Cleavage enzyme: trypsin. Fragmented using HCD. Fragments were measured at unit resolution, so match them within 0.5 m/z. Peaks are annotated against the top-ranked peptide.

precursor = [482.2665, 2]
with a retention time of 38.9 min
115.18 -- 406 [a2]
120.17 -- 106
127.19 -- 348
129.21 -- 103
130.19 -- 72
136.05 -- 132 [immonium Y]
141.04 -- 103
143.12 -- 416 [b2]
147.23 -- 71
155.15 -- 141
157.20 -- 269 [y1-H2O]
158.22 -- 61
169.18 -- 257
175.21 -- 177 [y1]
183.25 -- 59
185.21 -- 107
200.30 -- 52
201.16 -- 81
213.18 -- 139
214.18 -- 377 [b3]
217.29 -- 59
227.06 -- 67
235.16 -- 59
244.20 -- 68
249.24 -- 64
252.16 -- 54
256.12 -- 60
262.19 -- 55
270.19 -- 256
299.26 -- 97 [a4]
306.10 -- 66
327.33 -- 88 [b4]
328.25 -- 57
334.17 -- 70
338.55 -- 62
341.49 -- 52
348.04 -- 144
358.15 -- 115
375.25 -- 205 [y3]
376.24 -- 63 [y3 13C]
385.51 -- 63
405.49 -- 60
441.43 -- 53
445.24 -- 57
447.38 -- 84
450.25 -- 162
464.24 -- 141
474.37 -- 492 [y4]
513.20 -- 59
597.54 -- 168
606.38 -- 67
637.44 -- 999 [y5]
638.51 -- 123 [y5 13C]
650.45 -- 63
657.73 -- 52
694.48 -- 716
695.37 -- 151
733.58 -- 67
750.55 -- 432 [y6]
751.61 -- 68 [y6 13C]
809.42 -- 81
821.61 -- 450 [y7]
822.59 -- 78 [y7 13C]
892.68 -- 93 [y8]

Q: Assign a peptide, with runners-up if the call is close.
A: {"AAALYVAER": "99%"}

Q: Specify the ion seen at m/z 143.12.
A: m/z 143.12 is labelled b2, which refers to the first 2 residues (AA), charge 1+.

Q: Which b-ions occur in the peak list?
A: b2, b3 and b4.

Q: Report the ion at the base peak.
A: The ion observed at m/z 637.44 is y5. It represents the last 5 residues (YVAER), charge 1+.